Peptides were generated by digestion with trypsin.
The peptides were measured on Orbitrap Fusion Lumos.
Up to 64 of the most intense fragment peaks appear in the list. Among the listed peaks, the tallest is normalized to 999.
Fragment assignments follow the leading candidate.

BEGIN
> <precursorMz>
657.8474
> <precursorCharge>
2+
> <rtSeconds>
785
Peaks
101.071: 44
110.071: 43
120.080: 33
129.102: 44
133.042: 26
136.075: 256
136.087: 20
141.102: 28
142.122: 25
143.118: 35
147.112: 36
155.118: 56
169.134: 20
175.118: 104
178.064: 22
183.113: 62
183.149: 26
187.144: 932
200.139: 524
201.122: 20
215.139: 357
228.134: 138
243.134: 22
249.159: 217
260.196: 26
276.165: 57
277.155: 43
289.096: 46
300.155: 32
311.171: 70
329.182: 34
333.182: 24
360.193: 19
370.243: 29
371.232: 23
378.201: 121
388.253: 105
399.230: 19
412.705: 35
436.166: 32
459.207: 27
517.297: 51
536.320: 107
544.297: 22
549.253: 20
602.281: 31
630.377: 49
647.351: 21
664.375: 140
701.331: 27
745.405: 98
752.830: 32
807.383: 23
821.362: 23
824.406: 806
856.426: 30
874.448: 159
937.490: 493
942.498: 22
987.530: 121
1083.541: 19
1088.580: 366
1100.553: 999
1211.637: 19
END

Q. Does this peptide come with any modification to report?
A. Yes, the peptide has carbamidomethylation on C5.

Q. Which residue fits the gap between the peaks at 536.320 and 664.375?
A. Measured gap 128.055 versus residue mass 128.059: a match to glutamine (Q).

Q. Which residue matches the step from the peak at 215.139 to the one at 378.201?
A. The residue mass of tyrosine (Y) is 163.063, which matches the gap of 163.062.

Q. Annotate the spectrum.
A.
- y1 +R, 175.118
- y2 +T, 276.165
- y4 +FL, 536.320
- y5 +Q, 664.375
- y6 +C[Carbamidomethyl], 824.406
- y6^2+, 412.705
- y7 +I, 937.490
- y8 +Y, 1100.553
- b2 +TI, 215.139
- b3 +Y, 378.201
- y5-NH3, 647.351
- y6-NH3, 807.383
- b3-H2O, 360.193
- a2, 187.144
- int(IY-CO), 249.159
- int(IY), 277.155
- int(C[Carbamidomethyl]Q), 289.096
- int(C[Carbamidomethyl]QF), 436.166
- Imm-Q, 101.071
- Imm-F, 120.080
- Imm-C(cam), 133.042
- Imm-Y, 136.075

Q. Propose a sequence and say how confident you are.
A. TIYIC[Carbamidomethyl]QFLTR
Certainty: confident, 99%